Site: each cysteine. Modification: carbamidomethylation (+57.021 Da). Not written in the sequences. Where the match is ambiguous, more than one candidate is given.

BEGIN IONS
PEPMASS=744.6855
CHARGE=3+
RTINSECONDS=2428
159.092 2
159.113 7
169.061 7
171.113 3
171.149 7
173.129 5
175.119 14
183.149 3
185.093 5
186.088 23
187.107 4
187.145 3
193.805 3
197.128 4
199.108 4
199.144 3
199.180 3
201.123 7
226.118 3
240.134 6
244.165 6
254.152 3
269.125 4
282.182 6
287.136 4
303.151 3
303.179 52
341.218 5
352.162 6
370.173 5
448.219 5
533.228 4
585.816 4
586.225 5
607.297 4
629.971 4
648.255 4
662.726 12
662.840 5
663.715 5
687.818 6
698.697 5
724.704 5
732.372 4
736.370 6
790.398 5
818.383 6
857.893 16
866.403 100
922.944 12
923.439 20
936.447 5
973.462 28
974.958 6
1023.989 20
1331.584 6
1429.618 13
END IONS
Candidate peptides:
* GQTTLPFRPVTQEEDDDQR (secure)
Modified residues: none | Chemical formula: C93H146N28O36 | Monoisotopic mass: 2231.0455 Da | Backbone bonds with an ion: 9 of 18 | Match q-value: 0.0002 | Species: Homo sapiens | Order not fixed by the main ion series: G1-Q2, P6-R8, P9-E14
Fragment matches: 175.119 = y1, 303.179 = y2, 533.228 = y4, 648.255 = y5, 1331.584 = y11, 866.403 = y14(2+), 922.944 = y15(2+), 973.462 = y16(2+), 1023.989 = y17(2+), 186.088 = b2, 287.136 = b3, 857.893 = y14-NH3(2+), 169.061 = b2-NH3, 269.125 = b3-H2O, 370.173 = b4-H2O, 173.129 = int VT-CO, 197.128 = int PV, 201.123 = int VT, 923.439 = y15(2+) isotope

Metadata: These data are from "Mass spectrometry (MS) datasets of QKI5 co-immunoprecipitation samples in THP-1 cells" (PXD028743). The analysed material came from Homo sapiens. Nuclei isolated by subcellular fractionation, lysed in RIPA buffer, immunoprecipitated with anti-QKI5 or IgG plus protein A beads; eluates run on SDS-PAGE, bands excised, in-gel trypsin digestion, desalting; LC-MS/MS on Q Exactive. Conditions of this sample: strain: THP-1; material: nuclear lysate; treatment: anti-QKI5 immunoprecipitation. Proteolysis was carried out with trypsin. The mass spectrometer used was Q Exactive, with HCD as the fragmentation method.